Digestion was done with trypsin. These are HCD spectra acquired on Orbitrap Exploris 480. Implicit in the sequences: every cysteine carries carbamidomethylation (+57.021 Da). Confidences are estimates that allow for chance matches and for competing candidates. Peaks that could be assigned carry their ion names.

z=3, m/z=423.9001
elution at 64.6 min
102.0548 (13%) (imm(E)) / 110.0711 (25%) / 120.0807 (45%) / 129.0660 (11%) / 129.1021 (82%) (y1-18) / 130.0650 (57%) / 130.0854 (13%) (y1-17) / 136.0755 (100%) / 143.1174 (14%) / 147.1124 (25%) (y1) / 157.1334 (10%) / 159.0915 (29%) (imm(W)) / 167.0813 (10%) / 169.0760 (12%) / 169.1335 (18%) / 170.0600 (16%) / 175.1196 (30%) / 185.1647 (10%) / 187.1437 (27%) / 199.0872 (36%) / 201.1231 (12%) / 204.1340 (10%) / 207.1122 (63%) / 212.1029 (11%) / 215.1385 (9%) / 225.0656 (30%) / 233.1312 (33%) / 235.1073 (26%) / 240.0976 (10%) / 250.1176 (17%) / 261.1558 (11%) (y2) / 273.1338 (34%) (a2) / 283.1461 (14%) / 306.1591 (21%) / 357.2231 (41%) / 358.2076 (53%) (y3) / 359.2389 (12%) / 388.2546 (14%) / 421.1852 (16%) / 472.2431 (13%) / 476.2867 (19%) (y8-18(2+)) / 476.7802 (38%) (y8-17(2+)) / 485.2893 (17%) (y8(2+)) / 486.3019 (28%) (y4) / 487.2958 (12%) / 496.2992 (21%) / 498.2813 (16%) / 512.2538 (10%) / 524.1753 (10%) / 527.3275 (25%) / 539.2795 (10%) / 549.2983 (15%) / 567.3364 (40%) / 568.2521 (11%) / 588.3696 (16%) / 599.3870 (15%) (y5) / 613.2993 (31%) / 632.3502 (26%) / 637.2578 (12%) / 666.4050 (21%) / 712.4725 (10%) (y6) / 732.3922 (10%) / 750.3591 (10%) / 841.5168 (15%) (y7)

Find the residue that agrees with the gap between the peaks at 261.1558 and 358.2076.
Observed difference: 97.0518. Matching residue: proline (P). Residue mass: 97.0528.

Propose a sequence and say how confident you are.
NWQELIKPNK (very likely)
Probably co-isolated: M(ox)IENVVAHLAR, charge 3, m/z 423.56; its peaks: y1 175.12; y3 359.24; y4 496.30; y5 567.34; y6 666.41